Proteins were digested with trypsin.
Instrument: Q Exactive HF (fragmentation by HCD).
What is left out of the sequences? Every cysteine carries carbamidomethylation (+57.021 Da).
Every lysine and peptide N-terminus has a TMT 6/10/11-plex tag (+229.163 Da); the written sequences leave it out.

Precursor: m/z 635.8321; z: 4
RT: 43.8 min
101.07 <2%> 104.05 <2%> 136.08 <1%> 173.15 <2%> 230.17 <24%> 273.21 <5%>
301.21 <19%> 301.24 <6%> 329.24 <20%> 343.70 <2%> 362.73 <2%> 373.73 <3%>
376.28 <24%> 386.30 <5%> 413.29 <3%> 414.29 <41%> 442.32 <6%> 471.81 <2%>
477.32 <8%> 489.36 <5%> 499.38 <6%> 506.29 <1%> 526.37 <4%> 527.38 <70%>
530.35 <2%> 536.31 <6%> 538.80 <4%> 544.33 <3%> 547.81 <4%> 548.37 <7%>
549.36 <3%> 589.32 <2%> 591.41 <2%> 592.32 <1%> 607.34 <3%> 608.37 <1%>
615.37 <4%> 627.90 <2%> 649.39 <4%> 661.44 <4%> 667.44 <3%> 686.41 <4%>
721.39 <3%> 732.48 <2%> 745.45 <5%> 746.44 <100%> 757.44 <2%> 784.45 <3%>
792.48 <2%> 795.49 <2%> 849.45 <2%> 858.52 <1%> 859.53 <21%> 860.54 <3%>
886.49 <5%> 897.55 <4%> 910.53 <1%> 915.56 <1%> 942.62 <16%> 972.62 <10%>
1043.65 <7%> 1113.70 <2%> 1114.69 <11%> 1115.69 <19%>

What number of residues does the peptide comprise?
Peptide length = 18 residues.

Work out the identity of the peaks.
* 376.28 = y1 +K
* 536.31 = y2 +C
* 607.34 = y3 +A
* 721.39 = y4 +N
* 849.45 = y5 +Q
* 329.24 = b1 +V
* 544.33 = b3 +SQ
* 615.37 = b4 +A
* 686.41 = b5 +A
* 757.44 = b6 +A
* 886.49 = b7 +E
* 301.24 = a1
* 101.07 = Q immonium
* 136.08 = Y immonium
* 230.17 = whole tag

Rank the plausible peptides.
VSQAAAELQQYCIQNACK, probability 99%

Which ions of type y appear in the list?
y1, y2, y3, y4 and y5.